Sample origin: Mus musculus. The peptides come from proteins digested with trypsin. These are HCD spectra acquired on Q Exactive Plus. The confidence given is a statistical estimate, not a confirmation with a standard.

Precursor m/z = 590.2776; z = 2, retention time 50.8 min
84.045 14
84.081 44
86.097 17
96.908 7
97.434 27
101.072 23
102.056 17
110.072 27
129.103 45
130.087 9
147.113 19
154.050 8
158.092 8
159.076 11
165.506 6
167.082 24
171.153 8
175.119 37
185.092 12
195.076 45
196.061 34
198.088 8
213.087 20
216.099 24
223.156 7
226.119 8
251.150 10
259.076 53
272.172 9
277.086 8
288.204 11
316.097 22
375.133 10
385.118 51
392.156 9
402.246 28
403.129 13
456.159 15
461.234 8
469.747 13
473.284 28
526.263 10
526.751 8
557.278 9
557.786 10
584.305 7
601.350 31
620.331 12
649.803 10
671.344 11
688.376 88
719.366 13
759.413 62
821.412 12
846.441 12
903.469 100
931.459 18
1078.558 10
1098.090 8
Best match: EM(+15.99)GSASQANIR (firm)
Modifications: oxidation on M2
Molecular formula: C45H78N16O19S
Calculated mass: 1178.5350 Da
Error: +4.8 ppm
Cleavages seen: 9 of 10
Precursor neutral mass: 1178.541 Da
Residues the ladder does not order: E1-M2
Peak annotations: imm E-H2O = 84.045, imm L/I = 86.097, imm Q = 101.072, a1+ = 102.056, y1-NH3+ = 158.092, internal SA = 159.076, y1+ = 175.119, internal SQ-H2O = 198.088, b2-CH4SO+ = 213.087, internal SQ = 216.099, b2-H2O+ = 259.076, b2+ = 277.086, y2+ = 288.204, b3-H2O+ = 316.097, y3+ = 402.246, b4-H2O+ = 403.129, y4+ = 473.284, y5+ = 601.350, y6-NH3+ = 671.344, y6+ = 688.376, y7+ = 759.413, y8+ = 846.441, y9+ = 903.469